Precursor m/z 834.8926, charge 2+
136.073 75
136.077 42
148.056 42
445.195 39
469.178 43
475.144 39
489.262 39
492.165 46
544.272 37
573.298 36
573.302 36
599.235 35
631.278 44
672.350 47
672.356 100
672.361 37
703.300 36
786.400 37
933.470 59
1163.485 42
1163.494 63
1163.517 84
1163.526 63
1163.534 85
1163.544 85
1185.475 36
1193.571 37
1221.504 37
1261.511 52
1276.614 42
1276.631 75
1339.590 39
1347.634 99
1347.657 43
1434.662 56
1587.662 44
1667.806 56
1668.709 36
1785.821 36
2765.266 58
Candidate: KETDVVNFDDIASSE [very strong, 99%]
Modifications: none
Chemical formula: C70H109N17O30
Calculated mass: 1667.7526 Da
Precursor mass error: +10.8 ppm
Share of listed intensity explained: 28%
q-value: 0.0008
Neutral mass: 1667.771 Da
Order not shown by the fragments: K1-V5
Annotation: 672.356 is b6, 1347.634 is b12, 1163.526 is b10, 933.470 is b8, 1434.662 is b13, 1276.614 is b11, 148.056 is y1, 445.195 is internal ETDV, 786.400 is b7, 573.298 is b5

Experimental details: Sample source (organism): Homo sapiens. Sample conditions: run type: fraction series; strain: IHW09061; material: HLA-homozygous B lymphoblastoid cells; medium: RPMI with 15% fetal bovine serum and sodium pyruvate; extract: HLA-DQ-bound peptides (SPVL3 antibody affinity eluate); fraction: RP-HPLC fraction 21. Prep note: protease digestion skipped. Source instrument: TripleTOF 5600.